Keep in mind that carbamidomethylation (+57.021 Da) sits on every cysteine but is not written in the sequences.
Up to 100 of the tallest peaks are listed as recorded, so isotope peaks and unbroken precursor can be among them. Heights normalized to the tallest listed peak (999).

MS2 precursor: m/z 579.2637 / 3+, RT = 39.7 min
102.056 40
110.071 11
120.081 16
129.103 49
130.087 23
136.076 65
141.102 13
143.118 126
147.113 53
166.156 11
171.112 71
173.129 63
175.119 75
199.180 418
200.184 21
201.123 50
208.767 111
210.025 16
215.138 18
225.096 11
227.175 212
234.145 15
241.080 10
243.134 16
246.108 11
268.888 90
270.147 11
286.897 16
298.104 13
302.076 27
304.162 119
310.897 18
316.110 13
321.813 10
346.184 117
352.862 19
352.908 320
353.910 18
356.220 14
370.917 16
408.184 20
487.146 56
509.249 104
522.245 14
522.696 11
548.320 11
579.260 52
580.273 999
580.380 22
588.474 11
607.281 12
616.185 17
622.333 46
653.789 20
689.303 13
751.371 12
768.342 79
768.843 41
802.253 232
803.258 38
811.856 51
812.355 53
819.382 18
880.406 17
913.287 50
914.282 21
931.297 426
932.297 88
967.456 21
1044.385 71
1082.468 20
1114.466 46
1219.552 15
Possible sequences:
1. ISSAASHDSEELYGGGR	probable
Modified residues: none; Elemental formula: C71H110N22O29; Monoisotopic mass: 1734.7809 Da; Backbone bonds with an ion: 13 of 16; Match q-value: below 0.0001; Residues whose order the peaks leave open: S3-A4
Fragment matches: 102.056 (imm E); 110.071 (imm H); 136.076 (imm Y); 173.129 (a2); 175.119 (y1); 201.123 (b2); 246.108 (internal SSA); 270.147 (b3-H2O); 346.184 (y4); 509.249 (y5); 622.333 (y6); 653.789 (y12++); 689.303 (y13++); 751.371 (y7); 768.342 (y15++); 768.843 (y15++ iso1); 811.856 (y16++); 812.355 (y16++ iso1); 880.406 (y8); 967.456 (y9); 1082.468 (y10); 1114.466 (b11); 1219.552 (y11)

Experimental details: The sample originates from Arabidopsis thaliana. Sample conditions: strain: Columbia-0; genotype: wild type. Proteolytic enzyme: trypsin. These are HCD spectra acquired on Q Exactive HF.